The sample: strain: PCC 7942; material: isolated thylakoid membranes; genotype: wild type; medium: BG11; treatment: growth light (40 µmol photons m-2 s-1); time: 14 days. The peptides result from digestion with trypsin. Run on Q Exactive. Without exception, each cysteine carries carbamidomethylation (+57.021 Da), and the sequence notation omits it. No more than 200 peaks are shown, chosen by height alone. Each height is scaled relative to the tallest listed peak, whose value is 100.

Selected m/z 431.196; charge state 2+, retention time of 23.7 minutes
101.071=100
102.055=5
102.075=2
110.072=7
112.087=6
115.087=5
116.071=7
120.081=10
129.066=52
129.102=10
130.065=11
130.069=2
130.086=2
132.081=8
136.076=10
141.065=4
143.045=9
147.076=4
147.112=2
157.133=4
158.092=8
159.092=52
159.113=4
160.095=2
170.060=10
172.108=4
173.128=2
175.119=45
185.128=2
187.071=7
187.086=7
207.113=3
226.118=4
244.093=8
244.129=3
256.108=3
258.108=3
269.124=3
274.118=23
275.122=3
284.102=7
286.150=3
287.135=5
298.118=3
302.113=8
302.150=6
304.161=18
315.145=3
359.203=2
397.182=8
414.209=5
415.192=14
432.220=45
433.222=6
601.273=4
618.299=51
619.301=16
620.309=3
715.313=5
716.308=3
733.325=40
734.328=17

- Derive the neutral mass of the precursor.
  It is 860.377 Da, since (m/z − 1.00728) × 2 gives that value.

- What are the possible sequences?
  #1 GADWQER: fairly confident

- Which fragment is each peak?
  {"101.071": "a2", "129.066": "b2", "159.092": "imm(W)", "618.299": "y4", "175.119": "y1", "733.325": "y5", "274.118": "int. DW-CO", "304.161": "y2", "734.328": "y5 13C", "619.301": "y4 13C", "415.192": "y3-NH3", "244.093": "b3", "158.092": "y1-NH3", "302.113": "int. DW", "187.071": "int. AD", "112.087": "imm(R-NH3)", "102.055": "imm(E)", "414.209": "y3-H2O", "715.313": "y5-H2O", "287.135": "y2-NH3", "601.273": "y4-NH3", "275.122": "int. DW-CO 13C", "258.108": "int. QE", "620.309": "y4 13C2", "315.145": "int. WQ", "286.150": "y2-H2O", "130.069": "b2 13C", "102.075": "a2 13C", "160.095": "imm(W) 13C"}

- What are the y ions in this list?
  y1, y2, y4 and y5.

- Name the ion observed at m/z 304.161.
  The ion observed at m/z 304.161 is y2. It represents the last 2 residues (ER), charge 1+.

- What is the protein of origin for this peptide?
  NAD(P)H-quinone oxidoreductase subunit J (ndhJ, Q31P07), residues 120 to 126; the same sequence is also encoded elsewhere (other genes: 2).